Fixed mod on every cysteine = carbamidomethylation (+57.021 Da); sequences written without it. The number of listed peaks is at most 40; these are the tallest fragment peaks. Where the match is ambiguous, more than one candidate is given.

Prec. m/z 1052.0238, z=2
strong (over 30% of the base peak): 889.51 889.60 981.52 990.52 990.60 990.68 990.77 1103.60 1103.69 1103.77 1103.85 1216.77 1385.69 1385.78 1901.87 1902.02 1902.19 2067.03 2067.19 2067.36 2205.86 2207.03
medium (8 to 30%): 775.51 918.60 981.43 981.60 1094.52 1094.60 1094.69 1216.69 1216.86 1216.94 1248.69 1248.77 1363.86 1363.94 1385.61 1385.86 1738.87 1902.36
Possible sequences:
* VTYGTGCFILTNTGEEIVK picked at isotope +1 (0.90)
Modified residues: only the fixed ones
Formula: C93H148N22O31S
Monoisotopic mass: 2101.0402 Da
Intensity explained: 28%
Ions assigned: 1103.77 = y10; 990.60 = y9; 1902.02 = y17; 981.52 = b9-H2O; 1216.77 = y11; 889.60 = y8; 775.51 = y7; 1363.94 = y12; 1094.60 = b10-H2O; 1738.87 = y16

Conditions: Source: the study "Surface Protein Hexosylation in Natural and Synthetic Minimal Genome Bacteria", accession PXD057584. The study covers Mycoplasmoides genitalium G37 and Mycoplasma mycoides subsp. capri str. GM12. Conditions of this sample: strain: JCVI-Syn3A; material: membrane-enriched cell fraction; genotype: synthetic minimal genome; medium: SP4 medium with 3 mg/mL maltose; time: stationary phase; extract: trypsin/Lys-C digest, C18 cleanup. Digestion was done with trypsin. Which instrument? LTQ Orbitrap Velos Pro. The fragment scans are low resolution (about ±0.5 m/z).